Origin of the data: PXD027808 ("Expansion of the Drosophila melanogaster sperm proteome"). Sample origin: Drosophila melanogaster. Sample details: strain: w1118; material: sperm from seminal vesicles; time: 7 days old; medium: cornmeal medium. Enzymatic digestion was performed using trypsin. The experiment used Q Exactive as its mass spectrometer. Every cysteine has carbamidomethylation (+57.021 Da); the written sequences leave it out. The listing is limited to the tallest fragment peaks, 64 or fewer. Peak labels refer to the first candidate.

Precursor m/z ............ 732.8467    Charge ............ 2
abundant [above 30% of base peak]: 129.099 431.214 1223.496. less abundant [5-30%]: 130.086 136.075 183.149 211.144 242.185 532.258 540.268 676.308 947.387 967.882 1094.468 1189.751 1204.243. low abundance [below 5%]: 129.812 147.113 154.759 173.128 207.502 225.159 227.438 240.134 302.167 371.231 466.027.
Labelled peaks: 147.113 -> y1 +K, 540.268 -> y4 +TYE, 947.387 -> y7 +YED, 1094.468 -> y8 +F, 1223.496 -> y9 +E, 676.308 -> y10++ +K, 242.185 -> b2 +IK, 371.231 -> b3 +E, 130.086 -> y1-NH3, 225.159 -> b2-NH3, 136.075 -> imm. Y
What it could be: {"IKEFYEDTYEK": "99%"}
Monoisotopic mass: 1463.6820 Da | Error: -2.2 ppm | Neutral mass: 1463.679 Da | Stretches of unproven order: Y5-D7, T8-E10